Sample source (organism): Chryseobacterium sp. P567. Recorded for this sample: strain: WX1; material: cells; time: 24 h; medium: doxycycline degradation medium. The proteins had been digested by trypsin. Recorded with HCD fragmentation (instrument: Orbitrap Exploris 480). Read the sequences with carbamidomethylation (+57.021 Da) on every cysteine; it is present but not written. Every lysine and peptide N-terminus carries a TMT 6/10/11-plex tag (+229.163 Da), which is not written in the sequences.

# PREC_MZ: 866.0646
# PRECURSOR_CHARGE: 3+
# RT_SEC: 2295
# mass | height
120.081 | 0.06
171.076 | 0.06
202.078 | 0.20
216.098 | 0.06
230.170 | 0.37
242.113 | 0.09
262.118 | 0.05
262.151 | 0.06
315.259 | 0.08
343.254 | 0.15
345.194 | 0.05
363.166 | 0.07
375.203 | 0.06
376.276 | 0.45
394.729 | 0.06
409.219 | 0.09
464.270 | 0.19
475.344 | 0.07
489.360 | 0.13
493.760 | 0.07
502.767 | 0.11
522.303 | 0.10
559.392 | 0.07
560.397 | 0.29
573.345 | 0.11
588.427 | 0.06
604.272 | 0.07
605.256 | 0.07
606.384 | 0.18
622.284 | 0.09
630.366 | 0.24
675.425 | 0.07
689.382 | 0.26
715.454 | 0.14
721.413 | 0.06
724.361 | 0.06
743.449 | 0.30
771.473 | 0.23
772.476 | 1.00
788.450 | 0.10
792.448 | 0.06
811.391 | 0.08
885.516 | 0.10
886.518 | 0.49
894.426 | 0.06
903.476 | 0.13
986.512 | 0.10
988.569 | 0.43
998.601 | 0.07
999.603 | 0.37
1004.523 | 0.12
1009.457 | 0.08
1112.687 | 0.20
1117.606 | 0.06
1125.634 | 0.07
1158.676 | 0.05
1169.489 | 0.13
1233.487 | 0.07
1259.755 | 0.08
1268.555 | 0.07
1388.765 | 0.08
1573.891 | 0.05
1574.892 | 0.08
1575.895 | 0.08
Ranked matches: {"SFPEVNTLM(+15.99)VCDM(+15.99)SSDIFSR": 0.90}
Theoretical neutral mass: 2595.1858 Da
Protein match: Phosphoserine aminotransferase (serC, A0A0N0ZVB0)
Protein positions: 158-177
Measured neutral mass: 2595.172 Da
Order not fixed by the main ion series: S1-F2, P3-N6, M9-V10, C11-M13, S15-D16, S19-R20
Peak assignments: 262.151 -> y2, 409.219 -> y3, 522.303 -> y4, 724.361 -> y6, 811.391 -> y7, 1233.487 -> y10, 464.270 -> b2, 903.476 -> b6, 1004.523 -> b7, 1117.606 -> b8, 894.426 -> y8-CH4SO, 1009.457 -> y9-CH4SO, 1169.489 -> y10-CH4SO, 1268.555 -> y11-CH4SO, 986.512 -> b7-H2O, 120.081 -> immonium F, 230.170 -> tag ion